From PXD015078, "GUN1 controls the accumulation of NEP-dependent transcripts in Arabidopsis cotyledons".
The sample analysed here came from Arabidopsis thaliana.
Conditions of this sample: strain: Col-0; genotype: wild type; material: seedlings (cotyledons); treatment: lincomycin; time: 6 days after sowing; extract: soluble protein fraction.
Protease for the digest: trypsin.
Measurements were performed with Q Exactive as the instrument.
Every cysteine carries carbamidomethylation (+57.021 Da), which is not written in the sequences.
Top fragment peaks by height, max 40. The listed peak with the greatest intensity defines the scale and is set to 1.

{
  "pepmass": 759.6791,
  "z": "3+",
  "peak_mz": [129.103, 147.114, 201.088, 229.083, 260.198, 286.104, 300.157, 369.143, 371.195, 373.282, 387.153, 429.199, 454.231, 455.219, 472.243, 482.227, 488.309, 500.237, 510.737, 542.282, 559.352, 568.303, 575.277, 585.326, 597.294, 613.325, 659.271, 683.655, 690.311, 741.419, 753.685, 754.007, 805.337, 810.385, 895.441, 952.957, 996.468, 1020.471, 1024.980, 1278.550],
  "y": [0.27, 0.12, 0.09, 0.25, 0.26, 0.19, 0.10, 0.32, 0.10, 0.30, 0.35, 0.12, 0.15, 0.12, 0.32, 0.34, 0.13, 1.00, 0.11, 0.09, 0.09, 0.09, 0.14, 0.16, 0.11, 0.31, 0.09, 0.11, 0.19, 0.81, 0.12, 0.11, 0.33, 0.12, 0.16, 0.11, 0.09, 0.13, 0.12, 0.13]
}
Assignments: y5 (575.28), y6 (690.31), y7 (805.34), y9 (1020.47), y9++ (510.74), y11 (1278.55), y14++ (810.39), y16++ (895.44), y17++ (952.96), y18++ (996.47), y19++ (1024.98), y19+++ (683.66), b2 (229.08), b3 (286.10), b10++ (500.24), a2 (201.09), precursor-H2O+++ (753.69), precursor-NH3+++ (754.01)
ID: [Formyl]-EAGSDGINKVEESKDDEEAAR, probability 0.85; something unlisted, probability 0.15
Mass error: +5.0 ppm
Explained intensity: 43%
Bonds covered: 10 of 20
Precursor neutral mass: 2276.015 Da
Order taken from the database: E1-A2, G6-I7, N8-V10, S13-K14, E17-R21